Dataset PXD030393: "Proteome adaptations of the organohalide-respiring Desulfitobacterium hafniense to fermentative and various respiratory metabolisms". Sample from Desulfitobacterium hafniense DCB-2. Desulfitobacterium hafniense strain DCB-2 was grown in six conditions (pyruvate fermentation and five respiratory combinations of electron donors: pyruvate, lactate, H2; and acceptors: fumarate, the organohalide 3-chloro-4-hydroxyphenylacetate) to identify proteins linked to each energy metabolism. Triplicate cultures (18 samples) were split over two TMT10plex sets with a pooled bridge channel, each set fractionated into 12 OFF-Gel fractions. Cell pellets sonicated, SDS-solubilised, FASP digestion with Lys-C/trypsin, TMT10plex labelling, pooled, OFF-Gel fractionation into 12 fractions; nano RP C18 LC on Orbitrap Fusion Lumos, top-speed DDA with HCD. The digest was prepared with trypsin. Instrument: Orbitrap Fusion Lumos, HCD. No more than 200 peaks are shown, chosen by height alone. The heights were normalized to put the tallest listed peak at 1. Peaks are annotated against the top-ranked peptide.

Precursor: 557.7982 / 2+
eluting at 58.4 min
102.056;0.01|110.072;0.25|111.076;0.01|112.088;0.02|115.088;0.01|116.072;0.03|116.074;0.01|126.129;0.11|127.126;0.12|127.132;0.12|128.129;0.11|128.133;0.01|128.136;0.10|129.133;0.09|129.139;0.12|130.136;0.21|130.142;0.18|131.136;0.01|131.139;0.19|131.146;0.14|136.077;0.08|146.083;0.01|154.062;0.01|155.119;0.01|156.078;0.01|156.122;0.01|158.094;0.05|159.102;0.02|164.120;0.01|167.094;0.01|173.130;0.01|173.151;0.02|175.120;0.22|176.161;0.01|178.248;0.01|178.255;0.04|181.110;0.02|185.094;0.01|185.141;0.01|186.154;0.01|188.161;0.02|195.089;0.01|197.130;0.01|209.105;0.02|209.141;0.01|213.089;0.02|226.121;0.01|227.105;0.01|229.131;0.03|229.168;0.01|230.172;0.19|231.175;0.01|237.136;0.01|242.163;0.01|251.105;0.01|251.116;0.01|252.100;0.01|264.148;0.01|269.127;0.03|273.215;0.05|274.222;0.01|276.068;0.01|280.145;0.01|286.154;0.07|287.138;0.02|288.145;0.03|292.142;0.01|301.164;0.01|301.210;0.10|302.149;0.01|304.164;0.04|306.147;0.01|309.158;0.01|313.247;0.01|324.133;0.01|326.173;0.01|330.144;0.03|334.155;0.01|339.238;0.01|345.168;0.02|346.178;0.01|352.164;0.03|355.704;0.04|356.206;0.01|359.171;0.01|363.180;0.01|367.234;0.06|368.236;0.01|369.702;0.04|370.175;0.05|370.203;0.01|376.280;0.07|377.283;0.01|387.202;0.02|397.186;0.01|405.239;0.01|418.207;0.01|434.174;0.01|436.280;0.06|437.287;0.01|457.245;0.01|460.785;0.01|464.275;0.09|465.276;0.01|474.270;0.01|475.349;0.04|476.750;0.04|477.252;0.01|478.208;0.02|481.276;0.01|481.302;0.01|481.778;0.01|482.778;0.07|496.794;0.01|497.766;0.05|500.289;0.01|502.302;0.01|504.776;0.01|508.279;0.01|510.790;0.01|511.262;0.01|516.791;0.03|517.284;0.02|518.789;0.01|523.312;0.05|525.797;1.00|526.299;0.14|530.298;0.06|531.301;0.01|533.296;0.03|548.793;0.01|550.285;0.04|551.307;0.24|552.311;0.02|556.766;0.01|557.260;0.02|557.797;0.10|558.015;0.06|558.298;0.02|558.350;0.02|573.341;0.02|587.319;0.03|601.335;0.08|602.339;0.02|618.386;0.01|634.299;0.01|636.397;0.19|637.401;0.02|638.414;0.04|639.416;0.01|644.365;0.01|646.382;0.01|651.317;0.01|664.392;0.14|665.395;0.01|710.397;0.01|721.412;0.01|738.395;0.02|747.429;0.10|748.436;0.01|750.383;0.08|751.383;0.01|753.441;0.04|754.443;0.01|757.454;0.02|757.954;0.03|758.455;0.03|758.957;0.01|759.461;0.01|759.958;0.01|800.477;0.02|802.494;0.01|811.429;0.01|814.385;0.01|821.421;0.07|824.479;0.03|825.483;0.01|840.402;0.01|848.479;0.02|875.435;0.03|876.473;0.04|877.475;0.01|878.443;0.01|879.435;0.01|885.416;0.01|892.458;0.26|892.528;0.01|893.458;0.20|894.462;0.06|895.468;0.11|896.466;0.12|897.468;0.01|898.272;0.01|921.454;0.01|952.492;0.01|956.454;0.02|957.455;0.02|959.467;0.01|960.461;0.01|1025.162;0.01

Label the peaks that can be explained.
175.120  y1 +R
304.164  y2 +E
651.317  y5 +SIM[+15.9949]
814.385  y6 +Y
301.210  b1 +[+229.1629]-A
464.275  b2 +Y
551.307  b3 +S
664.392  b4 +I
811.429  b5 +M[+15.9949]
158.094  y1-NH3
286.154  y2-H2O
287.138  y2-NH3
387.202  y3-CH4SO
434.174  y3-NH3
500.289  y4-CH4SO
587.319  y5-CH4SO
750.383  y6-CH4SO
533.296  b3-H2O
646.382  b4-H2O
747.429  b5-CH4SO
876.473  b6-CH4SO
273.215  a1
436.280  a2
523.312  a3
636.397  a4
525.797  parent-CH4SO++
548.793  parent-H2O++
557.797  parent++
102.056  immonium E
112.088  immonium R-NH3
136.077  immonium Y
230.172  cleaved tag
126.129  tag reporter
127.126  tag reporter
127.132  tag reporter
128.129  tag reporter
128.133  tag reporter
128.136  tag reporter
129.133  tag reporter
129.139  tag reporter
130.136  tag reporter
130.142  tag reporter
131.136  tag reporter
131.139  tag reporter
131.146  tag reporter
231.175  cleaved tag iso1
437.287  a2 iso1
465.276  b2 iso1
526.299  parent-CH4SO++ iso1
552.311  b3 iso1
558.298  parent++ iso1
637.401  a4 iso1
665.395  b4 iso1
748.436  b5-CH4SO iso1
751.383  y6-CH4SO iso1
877.475  b6-CH4SO iso1

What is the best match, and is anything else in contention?
[+229.1629]-AYSIM[+15.9949]ER
Assignment confidence: 99%